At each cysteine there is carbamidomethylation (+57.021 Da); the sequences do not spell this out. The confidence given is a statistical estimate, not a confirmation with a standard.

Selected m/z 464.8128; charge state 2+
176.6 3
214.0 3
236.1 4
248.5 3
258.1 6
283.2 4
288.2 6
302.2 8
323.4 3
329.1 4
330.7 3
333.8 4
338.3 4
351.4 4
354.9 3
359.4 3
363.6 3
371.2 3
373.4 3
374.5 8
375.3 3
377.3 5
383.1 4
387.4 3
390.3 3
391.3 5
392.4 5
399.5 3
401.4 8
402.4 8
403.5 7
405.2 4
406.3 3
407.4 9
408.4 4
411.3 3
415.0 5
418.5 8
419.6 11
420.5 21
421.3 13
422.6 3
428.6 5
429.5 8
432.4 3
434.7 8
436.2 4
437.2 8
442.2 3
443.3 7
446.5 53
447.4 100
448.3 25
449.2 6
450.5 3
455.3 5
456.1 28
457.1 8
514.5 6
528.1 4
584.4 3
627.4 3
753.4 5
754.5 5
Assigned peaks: {"288.2": "y2 +LR", "401.4": "y3 +I", "627.4": "y5 +LL", "302.2": "b3 +STL", "754.5": "b7", "456.1": "prec-H2O++"}
Best match: STLLLILR [strong]
PTMs: none
Chemical formula: C43H81N11O11
Precursor mass error: -0.7 ppm
Bond coverage: 4 of 7
Neutral mass: 927.611 Da
Stretches of unproven order: S1-L3

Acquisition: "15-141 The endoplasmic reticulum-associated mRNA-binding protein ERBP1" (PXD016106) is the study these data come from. The sample was sourced from Trypanosoma brucei. Recorded for this sample: material: bloodstream-form cells, affinity-purified protein complexes; extract: tandem affinity purification eluate. For digestion, trypsin was used. MS/MS on LTQ Orbitrap, fragmentation by CID. MS2 resolution: low (0.5 m/z tolerance).